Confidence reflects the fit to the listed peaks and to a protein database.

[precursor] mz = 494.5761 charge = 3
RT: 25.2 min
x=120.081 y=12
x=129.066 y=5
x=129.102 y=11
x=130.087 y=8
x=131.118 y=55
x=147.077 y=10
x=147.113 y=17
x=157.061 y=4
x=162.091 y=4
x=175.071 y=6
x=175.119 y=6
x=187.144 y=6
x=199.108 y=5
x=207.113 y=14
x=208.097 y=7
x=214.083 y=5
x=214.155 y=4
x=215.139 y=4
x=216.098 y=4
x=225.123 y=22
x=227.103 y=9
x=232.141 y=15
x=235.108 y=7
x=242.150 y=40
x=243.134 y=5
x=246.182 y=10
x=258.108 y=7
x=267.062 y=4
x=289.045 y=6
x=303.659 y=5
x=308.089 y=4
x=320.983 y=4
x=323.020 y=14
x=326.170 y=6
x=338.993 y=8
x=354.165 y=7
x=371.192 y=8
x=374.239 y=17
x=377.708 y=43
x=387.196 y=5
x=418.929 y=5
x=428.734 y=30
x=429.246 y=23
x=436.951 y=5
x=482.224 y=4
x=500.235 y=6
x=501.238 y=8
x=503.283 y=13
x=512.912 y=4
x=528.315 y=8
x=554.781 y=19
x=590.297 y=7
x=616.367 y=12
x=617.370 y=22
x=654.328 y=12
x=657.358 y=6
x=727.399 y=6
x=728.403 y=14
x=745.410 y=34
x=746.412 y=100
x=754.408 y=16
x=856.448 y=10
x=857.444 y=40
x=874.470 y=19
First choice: SSGAAPTYFRPN[Deamidated]GR 65%
Observed mass: 1480.706 Da
Assigned peaks: 554.781 -> y9++, 232.141 -> y2, 120.081 -> imm. F, 654.328 -> y12++, 147.077 -> a2, 590.297 -> y10++, 175.071 -> b2, 175.119 -> y1, 214.083 -> b3-H2O, 157.061 -> b2-H2O

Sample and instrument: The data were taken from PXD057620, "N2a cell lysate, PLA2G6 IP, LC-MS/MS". In terms of species, the sample is from Mus musculus. Sample conditions: strain: N2a; material: cell lysate; treatment: PLA2G6 antibody pull-down; medium: DMEM with 10% fetal bovine serum; extract: co-immunoprecipitation, in-gel trypsin digest. Proteins were digested with trypsin. MS2 spectra: HCD, acquired on Q Exactive.